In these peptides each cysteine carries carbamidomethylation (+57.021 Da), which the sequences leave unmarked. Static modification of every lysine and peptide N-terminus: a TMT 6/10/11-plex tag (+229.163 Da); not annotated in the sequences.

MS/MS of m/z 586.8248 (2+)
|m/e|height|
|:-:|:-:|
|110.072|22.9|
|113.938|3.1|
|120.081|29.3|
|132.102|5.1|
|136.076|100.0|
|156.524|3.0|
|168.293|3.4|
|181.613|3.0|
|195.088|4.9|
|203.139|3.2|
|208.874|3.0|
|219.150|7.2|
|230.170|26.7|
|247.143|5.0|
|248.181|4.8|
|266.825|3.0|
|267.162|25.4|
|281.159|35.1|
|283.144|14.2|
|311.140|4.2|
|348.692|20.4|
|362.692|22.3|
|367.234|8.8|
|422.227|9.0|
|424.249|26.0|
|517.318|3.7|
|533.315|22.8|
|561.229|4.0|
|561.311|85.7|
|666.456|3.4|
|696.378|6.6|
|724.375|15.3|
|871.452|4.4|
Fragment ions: {"y1": 132.10, "y2": 203.14, "b1": 367.23, "b2": 424.25, "b3": 561.31, "b4": 724.38, "b4²⁺": 362.69, "b5": 871.45, "a3": 533.32, "a4": 696.38, "GH internal": 195.09, "FV-CO internal": 219.15, "FV internal": 247.14, "YF-CO internal": 283.14, "YF internal": 311.14, "imm H": 110.07, "imm F": 120.08, "imm Y": 136.08, "intact tag": 230.17}
Proposed sequence: HGHYFVAL
Chance of being right: 0.99
Mods: only the fixed ones
Monoisotopic mass: 1171.6341 Da
Cleavages seen: 7 of 7
Residues whose order the peaks leave open: none

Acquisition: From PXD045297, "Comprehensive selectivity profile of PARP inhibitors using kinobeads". In terms of species, the sample is from Homo sapiens. The sample: material: lysate mix of HEK293, K-562, HepG2 cells and placenta; method: kinobeads pull-down, TMT labelled. Digestion protease: trypsin.